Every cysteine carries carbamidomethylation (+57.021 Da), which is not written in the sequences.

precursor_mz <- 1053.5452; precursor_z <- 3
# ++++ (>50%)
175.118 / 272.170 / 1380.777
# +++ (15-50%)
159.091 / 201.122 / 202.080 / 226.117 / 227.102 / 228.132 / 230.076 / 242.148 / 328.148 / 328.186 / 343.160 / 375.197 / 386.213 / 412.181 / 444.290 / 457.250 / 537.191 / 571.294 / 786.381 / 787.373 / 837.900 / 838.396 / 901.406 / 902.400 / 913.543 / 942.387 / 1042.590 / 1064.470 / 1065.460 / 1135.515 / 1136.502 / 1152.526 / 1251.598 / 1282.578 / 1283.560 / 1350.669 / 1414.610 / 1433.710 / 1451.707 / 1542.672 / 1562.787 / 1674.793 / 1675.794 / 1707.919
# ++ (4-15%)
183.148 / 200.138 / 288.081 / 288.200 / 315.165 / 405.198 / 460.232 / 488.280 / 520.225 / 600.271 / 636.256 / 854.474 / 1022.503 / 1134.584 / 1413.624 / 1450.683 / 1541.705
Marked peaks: y1+ +R = 175.118, y3+ +AE = 375.197, y4+ +I = 488.280, y8+ = 913.543, y9+ +E = 1042.590, y12+ +PIQ = 1380.777, y15+ +PET = 1707.919, y15++ = 854.474, b9+ = 942.387, b10++ +P = 520.225, b11+ +I = 1152.526, b12+ +V = 1251.598, b13+ +V = 1350.669, b14+ +T = 1451.707, b14-H2O+ = 1433.710, TPE internal = 328.148
Candidates, best first:
- SVADVMSHDPIVVTPETPIQEAIQIIAER [good, 90%]
Modified residues: none | Formula: C138H228N36O46S | Calculated monoisotopic mass: 3157.6329 Da | Error: -6.1 ppm | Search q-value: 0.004 | Order taken from the database: S1-D9, P15-T17, P18-Q20, A22-I25, A27-E28

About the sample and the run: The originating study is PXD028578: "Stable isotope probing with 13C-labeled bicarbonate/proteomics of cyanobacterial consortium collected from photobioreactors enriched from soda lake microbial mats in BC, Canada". In terms of species, the sample is from Phormidium sp. OSCR. Proteolysis was carried out with trypsin. Instrument used: Q Exactive. Fragmentation used: HCD.